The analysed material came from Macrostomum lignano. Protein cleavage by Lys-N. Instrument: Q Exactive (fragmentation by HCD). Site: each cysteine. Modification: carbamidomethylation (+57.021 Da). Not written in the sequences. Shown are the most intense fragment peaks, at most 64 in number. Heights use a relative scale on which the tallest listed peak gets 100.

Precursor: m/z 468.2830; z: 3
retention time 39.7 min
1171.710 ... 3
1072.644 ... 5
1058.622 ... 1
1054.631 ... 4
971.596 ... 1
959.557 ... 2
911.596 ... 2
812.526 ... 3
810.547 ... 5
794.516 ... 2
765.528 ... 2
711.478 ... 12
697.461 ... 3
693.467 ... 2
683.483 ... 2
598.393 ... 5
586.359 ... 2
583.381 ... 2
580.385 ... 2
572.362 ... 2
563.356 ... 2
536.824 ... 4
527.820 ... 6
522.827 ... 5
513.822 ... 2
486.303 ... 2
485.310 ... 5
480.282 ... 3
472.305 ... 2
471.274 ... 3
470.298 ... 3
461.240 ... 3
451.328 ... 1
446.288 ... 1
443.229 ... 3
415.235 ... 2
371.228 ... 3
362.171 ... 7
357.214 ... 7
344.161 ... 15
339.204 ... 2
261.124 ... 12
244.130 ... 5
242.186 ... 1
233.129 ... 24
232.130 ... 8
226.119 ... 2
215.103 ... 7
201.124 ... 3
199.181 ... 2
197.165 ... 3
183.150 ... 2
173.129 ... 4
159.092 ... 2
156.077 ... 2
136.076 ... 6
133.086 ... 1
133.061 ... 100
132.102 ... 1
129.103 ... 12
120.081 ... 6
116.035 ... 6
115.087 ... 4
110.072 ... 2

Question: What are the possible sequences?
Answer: KDIKLLPYTVVN (prob. 0.99)

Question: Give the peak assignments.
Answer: 133.061 = y1, 232.130 = y2, 244.130 = b2, 357.214 = b3, 485.310 = b4, 598.393 = b5, 711.478 = b6, 971.596 = b8, 486.303 = b8(2+), 1072.644 = b9, 536.824 = b9(2+), 1171.710 = b10, 586.359 = b10(2+), 116.035 = y1-NH3, 215.103 = y2-NH3, 226.119 = b2-H2O, 339.204 = b3-H2O, 580.385 = b5-H2O, 693.467 = b6-H2O, 1054.631 = b9-H2O, 527.820 = b9-H2O(2+), 683.483 = a6, 173.129 = int. TV-CO, 201.124 = int. TV, 233.129 = int. PY-CO, 242.186 = int. IK, 261.124 = int. PY, 344.161 = int. PYT-H2O, 362.171 = int. PYT, 461.240 = int. PYTV, 470.298 = int. DIKL, 136.076 = immonium Y

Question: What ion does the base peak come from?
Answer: Ion: y1. m/z: 133.061. Corresponds to the last residue (N), charge 1+.